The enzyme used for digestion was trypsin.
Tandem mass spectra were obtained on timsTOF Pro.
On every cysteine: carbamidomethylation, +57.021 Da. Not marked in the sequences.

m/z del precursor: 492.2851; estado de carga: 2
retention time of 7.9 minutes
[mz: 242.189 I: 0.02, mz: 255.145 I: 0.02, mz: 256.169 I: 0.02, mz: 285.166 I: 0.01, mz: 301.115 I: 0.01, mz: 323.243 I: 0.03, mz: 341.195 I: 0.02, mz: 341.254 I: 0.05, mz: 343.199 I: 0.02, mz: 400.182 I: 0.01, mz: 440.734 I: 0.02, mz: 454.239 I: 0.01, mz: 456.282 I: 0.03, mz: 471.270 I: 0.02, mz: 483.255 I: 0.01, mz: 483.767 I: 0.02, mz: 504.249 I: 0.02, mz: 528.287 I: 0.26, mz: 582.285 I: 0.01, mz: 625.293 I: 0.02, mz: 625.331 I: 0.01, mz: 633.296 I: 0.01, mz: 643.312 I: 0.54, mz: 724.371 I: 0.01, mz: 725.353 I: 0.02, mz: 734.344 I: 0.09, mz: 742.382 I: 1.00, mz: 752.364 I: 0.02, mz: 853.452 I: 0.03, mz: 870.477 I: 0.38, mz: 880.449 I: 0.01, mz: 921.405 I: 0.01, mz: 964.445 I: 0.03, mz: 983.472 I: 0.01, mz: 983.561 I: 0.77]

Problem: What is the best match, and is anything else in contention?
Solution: LKVDGQAPR (prob. 0.99)

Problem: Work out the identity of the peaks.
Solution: 242.189 -> b2, 255.145 -> y2-NH3, 301.115 -> int DGQ, 323.243 -> b3-H2O, 341.254 -> b3, 343.199 -> int KVD, 400.182 -> int VDGQ, 454.239 -> y4-NH3, 456.282 -> b4, 471.270 -> y4, 483.767 -> p-NH3++, 528.287 -> y5, 643.312 -> y6, 724.371 -> y7-H2O, 725.353 -> y7-NH3, 742.382 -> y7, 853.452 -> y8-NH3, 870.477 -> y8, 983.561 -> p

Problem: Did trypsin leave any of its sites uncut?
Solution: 1, namely after K2.

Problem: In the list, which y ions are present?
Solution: y4, y5, y6, y7 and y8.